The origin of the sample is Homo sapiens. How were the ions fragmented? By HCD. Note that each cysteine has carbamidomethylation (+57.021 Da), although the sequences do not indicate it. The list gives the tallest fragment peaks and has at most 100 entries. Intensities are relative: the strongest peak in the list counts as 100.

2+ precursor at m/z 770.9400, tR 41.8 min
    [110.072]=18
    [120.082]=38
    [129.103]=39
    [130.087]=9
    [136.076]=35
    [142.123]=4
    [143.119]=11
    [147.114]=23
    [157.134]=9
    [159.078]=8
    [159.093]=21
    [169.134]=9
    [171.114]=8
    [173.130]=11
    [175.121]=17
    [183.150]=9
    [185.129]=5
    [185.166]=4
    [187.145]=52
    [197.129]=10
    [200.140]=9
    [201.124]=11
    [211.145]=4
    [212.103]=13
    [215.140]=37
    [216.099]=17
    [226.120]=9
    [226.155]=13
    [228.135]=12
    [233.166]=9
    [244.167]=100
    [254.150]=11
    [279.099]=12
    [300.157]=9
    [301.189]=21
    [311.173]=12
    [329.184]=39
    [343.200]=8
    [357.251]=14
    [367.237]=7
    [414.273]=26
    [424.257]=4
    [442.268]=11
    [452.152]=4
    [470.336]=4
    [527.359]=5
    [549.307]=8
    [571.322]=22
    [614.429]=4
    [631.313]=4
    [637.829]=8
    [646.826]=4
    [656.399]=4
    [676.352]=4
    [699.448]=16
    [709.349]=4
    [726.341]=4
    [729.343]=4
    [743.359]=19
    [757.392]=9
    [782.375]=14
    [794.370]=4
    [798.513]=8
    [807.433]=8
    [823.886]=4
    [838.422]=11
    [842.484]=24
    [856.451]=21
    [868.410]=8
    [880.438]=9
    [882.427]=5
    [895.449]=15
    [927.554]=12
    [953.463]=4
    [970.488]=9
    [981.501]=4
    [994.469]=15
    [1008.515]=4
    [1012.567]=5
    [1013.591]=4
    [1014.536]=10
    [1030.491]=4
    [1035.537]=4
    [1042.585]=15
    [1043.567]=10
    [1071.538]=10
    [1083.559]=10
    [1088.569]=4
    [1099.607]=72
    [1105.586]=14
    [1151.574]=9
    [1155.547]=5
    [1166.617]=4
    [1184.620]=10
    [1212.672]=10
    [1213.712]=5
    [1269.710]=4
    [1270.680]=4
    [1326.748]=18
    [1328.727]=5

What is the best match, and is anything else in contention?
1) LTGGIGDEVTQLIPK, probability 0.99

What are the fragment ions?
ion	m/z
y2	244.167
y10	1099.607
a2	187.145
b4	329.184
y1-H2O	129.103
b2	215.140
a5	414.273
y1	147.114
a4	301.189
b8	743.359
int TGG	216.099
y6	699.448
y9	1042.585
y3	357.251
y2-H2O	226.155
b4-H2O	311.173
int GGI	228.135
y8	927.554
int GI-CO	143.119
int VT-CO	173.130
b3-H2O	254.150
int VT	201.124
b5	442.268
b11	1071.538
b12	1184.620
b2-H2O	197.129
y1-NH3	130.087
int IP-CO	183.150
y7	798.513
int TG	159.078
int TQL	343.200
int GI	171.114
b5-H2O	424.257
y12	1269.710
int IP	211.145
b12-H2O	1166.617
y4	470.336

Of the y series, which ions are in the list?
y1, y2, y3, y4, y6, y7, y8, y9, y10 and y12.

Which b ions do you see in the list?
b2, b4, b5, b8, b11 and b12.

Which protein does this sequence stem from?
Target of rapamycin complex subunit LST8 (MLST8, Q9BVC4), residues 199 to 213.

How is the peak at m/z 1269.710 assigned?
The signal at m/z 1269.710 corresponds to y12, namely the last 12 residues (GIGDEVTQLIPK), charge 1+.